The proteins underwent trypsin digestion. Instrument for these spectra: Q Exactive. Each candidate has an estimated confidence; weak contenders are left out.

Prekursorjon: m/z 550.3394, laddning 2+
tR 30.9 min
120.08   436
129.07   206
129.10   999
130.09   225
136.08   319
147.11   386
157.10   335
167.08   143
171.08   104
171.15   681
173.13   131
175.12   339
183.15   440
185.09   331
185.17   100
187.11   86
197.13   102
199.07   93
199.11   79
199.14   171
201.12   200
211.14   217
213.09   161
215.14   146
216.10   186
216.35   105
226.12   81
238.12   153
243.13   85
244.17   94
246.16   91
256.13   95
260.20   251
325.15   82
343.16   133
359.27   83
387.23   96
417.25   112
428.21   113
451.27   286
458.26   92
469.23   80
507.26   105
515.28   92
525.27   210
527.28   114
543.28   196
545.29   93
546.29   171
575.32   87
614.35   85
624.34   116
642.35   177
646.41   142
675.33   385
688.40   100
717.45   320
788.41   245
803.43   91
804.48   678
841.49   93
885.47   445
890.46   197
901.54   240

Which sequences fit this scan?
VVPSASSLVIK
Reliability: near certain
Next best: none

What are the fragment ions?
y1-H2O 129.10, y1-NH3 130.09, y1 147.11, a2 171.15, b2 199.14, int(PSA-H2O) 238.12, int(PSA) 256.13, y2 260.20, int(PSAS) 343.16, y3 359.27, int(SSLV) 387.23, y9^2+ 451.27, int(PSASSL) 543.28, y6 646.41, y7 717.45, y8 804.48, y9 901.54

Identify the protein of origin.
60S ribosomal protein L12 (AA0117_g1226, A0A177DYG5, Alternaria alternata), residues 73 to 83; the same sequence is also encoded elsewhere (other genes: 3).

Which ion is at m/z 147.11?
Ion y1 is the peak at m/z 147.11: the last residue (K), charge 1+.

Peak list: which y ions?
y1, y2, y3, y6, y7, y8 and y9.

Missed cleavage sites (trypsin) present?
There are none.